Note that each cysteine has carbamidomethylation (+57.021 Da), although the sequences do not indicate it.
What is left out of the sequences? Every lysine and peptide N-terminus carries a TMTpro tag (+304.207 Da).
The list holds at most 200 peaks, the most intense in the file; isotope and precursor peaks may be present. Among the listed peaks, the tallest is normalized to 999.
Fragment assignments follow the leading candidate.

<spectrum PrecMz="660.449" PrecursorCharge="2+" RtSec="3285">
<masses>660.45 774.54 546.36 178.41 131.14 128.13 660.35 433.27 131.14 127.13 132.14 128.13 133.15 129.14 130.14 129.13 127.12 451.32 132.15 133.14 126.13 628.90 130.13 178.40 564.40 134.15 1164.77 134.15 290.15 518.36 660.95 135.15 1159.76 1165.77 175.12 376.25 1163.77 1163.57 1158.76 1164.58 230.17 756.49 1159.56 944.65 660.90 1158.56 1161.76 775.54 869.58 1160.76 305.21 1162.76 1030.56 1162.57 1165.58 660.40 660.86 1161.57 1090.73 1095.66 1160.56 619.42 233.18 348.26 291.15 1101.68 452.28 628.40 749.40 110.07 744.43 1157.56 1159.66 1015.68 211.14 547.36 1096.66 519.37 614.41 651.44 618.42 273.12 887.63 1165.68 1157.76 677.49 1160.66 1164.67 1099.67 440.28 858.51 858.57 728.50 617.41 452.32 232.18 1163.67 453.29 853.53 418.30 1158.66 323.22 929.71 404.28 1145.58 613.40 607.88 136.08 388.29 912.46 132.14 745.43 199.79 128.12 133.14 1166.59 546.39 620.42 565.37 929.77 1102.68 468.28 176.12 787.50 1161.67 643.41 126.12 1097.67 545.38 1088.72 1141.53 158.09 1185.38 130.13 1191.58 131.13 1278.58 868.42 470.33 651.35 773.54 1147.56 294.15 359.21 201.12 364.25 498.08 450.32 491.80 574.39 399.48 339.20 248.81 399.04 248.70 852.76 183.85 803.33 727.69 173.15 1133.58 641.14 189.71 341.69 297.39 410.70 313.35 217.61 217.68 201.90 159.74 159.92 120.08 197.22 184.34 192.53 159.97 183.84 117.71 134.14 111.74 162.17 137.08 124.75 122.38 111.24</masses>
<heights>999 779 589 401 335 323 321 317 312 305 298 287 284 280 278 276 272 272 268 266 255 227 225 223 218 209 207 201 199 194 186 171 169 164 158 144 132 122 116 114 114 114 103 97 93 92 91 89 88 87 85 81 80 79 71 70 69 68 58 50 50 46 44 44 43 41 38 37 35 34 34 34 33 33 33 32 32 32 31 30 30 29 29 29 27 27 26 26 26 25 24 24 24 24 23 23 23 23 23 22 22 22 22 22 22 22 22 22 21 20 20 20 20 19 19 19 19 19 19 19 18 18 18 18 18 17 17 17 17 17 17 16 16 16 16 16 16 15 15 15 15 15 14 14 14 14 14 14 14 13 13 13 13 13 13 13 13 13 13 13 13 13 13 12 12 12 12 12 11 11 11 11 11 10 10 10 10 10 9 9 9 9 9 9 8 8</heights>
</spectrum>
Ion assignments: {"126.12": "reporter ion", "126.13": "reporter ion", "127.12": "reporter ion", "127.13": "reporter ion", "128.12": "reporter ion", "128.13": "reporter ion", "128.13": "reporter ion", "129.13": "reporter ion", "129.14": "reporter ion", "130.13": "reporter ion", "130.13": "reporter ion", "130.14": "reporter ion", "131.13": "reporter ion", "131.14": "reporter ion", "131.14": "reporter ion", "132.14": "reporter ion", "132.14": "reporter ion", "132.15": "reporter ion", "133.14": "reporter ion", "133.14": "reporter ion", "133.15": "reporter ion", "134.14": "reporter ion", "134.15": "reporter ion", "134.15": "reporter ion", "135.15": "reporter ion", "211.14": "int IP", "305.21": "intact tag", "348.26": "a1", "376.25": "b1", "433.27": "b2", "451.32": "y1", "452.32": "y1 isotope", "518.36": "a3", "519.37": "a3 isotope", "546.36": "b3", "546.39": "y2-H2O", "547.36": "b3 isotope", "564.40": "y2", "643.41": "b4", "651.44": "precursor-H2O^2+", "660.45": "precursor^2+", "660.95": "precursor^2+ isotope", "677.49": "y3", "728.50": "a5", "756.49": "b5", "774.54": "y4", "775.54": "y4 isotope", "869.58": "b6", "887.63": "y5", "944.65": "y6"}
Peptide: AGIPIIK (fairly confident, 95%)
Mods: only the fixed ones | Formula: C50[13C]14H112N10[15N]4O14 | Calculated monoisotopic mass: 1318.8834 Da | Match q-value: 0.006 | Stretches of unproven order: none

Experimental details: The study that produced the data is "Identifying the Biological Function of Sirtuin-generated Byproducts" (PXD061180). Sample organism: Homo sapiens. Enzyme: trypsin. MS instrument: Orbitrap Fusion Lumos | fragmentation: HCD.